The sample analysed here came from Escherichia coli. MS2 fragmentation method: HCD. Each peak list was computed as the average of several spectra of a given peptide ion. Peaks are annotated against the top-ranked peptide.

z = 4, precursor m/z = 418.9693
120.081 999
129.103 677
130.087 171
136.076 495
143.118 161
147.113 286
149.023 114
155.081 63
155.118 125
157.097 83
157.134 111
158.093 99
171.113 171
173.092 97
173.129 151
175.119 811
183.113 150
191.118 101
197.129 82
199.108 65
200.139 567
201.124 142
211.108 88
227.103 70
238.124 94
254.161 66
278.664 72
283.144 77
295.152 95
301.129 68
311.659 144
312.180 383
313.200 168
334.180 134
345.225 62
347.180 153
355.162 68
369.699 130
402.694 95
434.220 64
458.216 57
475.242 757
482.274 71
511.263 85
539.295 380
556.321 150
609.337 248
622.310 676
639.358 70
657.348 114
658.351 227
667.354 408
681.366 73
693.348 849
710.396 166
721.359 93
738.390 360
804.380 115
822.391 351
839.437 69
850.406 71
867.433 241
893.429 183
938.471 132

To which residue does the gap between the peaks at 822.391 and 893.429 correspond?
The separation is 71.038, consistent with alanine (A) at residue mass 71.037.

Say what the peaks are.
m/z 175.119: y1 +R
m/z 312.180: y2 +H
m/z 475.242: y3 +Y
m/z 238.124: y3²⁺
m/z 622.310: y4 +F
m/z 311.659: y4²⁺
m/z 693.348: y5 +A
m/z 347.180: y5²⁺
m/z 822.391: y6 +E
m/z 893.429: y7 +A
m/z 171.113: b2 +LG
m/z 158.093: y1-NH3
m/z 295.152: y2-NH3
m/z 458.216: y3-NH3
m/z 804.380: y6-H2O
m/z 402.694: y6-H2O²⁺
m/z 143.118: a2
m/z 129.103: GV-CO internal
m/z 157.097: GV internal
m/z 199.108: PE-CO internal
m/z 227.103: PE internal
m/z 254.161: RP internal
m/z 301.129: YH internal
m/z 313.200: GVR internal
m/z 355.162: PEQ internal
m/z 482.274: VRPE internal
m/z 511.263: RPEQ internal
m/z 120.081: imm F
m/z 136.076: imm Y

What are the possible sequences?
LGVRPEQAEAFYHR
Reliability: 0.99

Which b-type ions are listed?
b2.

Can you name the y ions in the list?
y1, y2, y3, y4, y5, y6 and y7.